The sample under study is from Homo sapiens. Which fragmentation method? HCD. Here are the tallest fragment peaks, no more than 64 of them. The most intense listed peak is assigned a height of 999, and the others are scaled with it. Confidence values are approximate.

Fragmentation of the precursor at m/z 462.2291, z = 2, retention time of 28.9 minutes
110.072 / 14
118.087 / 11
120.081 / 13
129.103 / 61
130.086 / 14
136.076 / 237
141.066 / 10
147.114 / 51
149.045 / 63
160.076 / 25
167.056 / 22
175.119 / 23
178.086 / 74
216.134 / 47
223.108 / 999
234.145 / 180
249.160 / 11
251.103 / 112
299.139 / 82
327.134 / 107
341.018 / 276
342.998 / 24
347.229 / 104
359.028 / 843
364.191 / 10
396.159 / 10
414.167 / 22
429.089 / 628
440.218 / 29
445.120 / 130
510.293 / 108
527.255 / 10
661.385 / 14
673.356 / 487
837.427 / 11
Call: SYYYISK [0.99]
Calculated monoisotopic mass: 922.4436 Da
Share of listed intensity explained: 54%
Bonds covered: 5 of 6
Source protein: Ephrin-A1 (EFNA1, P20827)
Neutral mass: 922.444 Da
Fragment assignments: y1 147.114, y2 234.145, y3 347.229, y4 510.293, y5 673.356, b2 251.103, b3 414.167, y1-H2O 129.103, y1-NH3 130.086, y2-H2O 216.134, b3-H2O 396.159, a2 223.108, YY-CO internal 299.139, YY internal 327.134, YYI internal 440.218, Y immonium 136.076